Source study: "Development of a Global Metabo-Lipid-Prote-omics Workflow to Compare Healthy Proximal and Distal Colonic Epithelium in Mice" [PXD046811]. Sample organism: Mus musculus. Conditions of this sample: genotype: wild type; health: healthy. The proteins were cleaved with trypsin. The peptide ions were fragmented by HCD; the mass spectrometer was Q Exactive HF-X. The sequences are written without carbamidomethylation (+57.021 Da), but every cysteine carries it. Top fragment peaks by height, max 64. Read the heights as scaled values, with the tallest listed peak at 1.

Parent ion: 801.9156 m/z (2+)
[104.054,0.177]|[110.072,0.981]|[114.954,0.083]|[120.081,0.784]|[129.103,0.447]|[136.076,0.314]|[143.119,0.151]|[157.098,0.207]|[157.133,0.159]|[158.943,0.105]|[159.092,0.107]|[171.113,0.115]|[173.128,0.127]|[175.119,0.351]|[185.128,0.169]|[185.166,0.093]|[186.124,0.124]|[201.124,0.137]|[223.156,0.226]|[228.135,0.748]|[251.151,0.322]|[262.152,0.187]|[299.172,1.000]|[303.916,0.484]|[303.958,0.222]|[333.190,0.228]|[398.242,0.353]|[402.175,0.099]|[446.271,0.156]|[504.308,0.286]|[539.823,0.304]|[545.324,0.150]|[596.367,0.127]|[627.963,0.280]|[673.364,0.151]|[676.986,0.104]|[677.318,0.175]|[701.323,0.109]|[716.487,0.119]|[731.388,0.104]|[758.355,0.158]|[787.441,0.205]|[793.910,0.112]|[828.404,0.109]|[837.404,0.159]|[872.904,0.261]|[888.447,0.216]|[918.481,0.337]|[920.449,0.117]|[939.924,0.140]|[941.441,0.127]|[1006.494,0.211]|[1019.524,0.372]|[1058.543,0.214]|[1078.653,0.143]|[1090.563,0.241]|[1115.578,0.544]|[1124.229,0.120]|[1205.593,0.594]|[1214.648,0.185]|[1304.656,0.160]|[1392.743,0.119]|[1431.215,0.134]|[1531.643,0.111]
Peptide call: LGGAVLFEDRGTPDR
Chance of being right: 98%
PTMs: none | Chemical formula: C69H111N21O23 | Error: +0.3 ppm | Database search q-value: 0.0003 | Residues whose order the peaks leave open: L1-G2, L6-E8, D9-G11, T12-D14
Assignments: immonium F = 120.081; a2+ = 143.119; b2+ = 171.113; y1+ = 175.119; b3+ = 228.135; b4+ = 299.172; b5+ = 398.242; b8+ = 787.441; b11+ = 1115.578; y10+ = 1205.593; y11+ = 1304.656